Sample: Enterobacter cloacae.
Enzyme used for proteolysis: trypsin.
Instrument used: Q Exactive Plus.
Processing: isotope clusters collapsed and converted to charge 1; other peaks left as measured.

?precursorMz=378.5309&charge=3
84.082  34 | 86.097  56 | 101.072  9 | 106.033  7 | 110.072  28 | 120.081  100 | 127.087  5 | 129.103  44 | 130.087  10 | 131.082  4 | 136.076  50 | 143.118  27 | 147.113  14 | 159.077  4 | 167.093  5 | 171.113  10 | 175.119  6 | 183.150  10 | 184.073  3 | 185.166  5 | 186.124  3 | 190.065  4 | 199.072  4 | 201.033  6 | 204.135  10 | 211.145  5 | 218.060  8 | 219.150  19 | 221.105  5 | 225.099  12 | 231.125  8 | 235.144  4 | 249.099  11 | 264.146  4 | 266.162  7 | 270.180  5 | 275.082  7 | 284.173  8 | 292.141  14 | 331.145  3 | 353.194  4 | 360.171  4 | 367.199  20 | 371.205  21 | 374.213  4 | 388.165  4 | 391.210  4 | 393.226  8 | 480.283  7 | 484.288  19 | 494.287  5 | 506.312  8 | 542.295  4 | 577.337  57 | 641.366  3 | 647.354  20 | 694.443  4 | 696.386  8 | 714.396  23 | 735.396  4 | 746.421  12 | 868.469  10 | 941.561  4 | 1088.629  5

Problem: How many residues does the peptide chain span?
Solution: 10 residues.

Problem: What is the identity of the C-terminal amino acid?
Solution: The residue is lysine (K).

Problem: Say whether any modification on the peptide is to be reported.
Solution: Yes. To report: carbamidomethylation on C2.

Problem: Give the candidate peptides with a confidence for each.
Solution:
#1 GC[Carbamidomethyl]GIVYISHK	high, 99%

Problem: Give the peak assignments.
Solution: 147.113 (y1) | 284.173 (y2) | 371.205 (y3) | 484.288 (y4) | 647.354 (y5) | 746.421 (y6) | 218.060 (b2) | 275.082 (b3) | 388.165 (b4) | 129.103 (y1-H2O) | 130.087 (y1-NH3) | 266.162 (y2-H2O) | 353.194 (y3-H2O) | 190.065 (a2) | 360.171 (a4) | 270.180 (int GIV) | 331.145 (int C[Carbamidomethyl]GI) | 84.082 (K-NH3 immonium) | 86.097 (L/I immonium) | 110.072 (H immonium) | 136.076 (Y immonium)

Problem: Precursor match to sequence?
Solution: The m/z should be 378.5306 in theory, so the error is +0.8 ppm.